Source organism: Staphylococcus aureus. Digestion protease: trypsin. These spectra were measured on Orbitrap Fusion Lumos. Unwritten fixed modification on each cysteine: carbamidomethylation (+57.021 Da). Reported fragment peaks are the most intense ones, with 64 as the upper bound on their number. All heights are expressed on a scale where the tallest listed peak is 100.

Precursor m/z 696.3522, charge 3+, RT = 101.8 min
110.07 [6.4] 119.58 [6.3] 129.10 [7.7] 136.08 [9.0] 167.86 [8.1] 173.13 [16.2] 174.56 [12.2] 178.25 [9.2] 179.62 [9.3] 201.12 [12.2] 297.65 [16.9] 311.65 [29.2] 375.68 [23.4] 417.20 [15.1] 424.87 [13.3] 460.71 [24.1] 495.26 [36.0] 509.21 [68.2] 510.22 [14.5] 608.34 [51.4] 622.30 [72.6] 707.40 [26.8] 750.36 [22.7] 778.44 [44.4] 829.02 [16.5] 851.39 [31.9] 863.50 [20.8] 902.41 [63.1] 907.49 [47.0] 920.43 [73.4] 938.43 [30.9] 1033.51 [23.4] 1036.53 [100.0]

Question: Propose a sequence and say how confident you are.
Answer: HEQNIQTSIEEAVLNYAK
Est. probability: 0.99
Also possible: none

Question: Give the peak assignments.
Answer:
- 110.07: imm H
- 129.10: y1-H2O
- 136.08: imm Y
- 201.12: y2-NH3
- 311.65: b5²⁺
- 375.68: b6²⁺
- 417.20: b7-H2O²⁺
- 460.71: b8-H2O²⁺
- 495.26: y4
- 509.21: b4
- 608.34: y5
- 622.30: b5
- 707.40: y6
- 750.36: b6
- 778.44: y7
- 851.39: b7
- 907.49: y8
- 920.43: b8-H2O
- 938.43: b8
- 1033.51: b9-H2O
- 1036.53: y9

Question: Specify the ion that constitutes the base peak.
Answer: The m/z 1036.53 peak is y9, meaning the last 9 residues (EEAVLNYAK), charge 1+.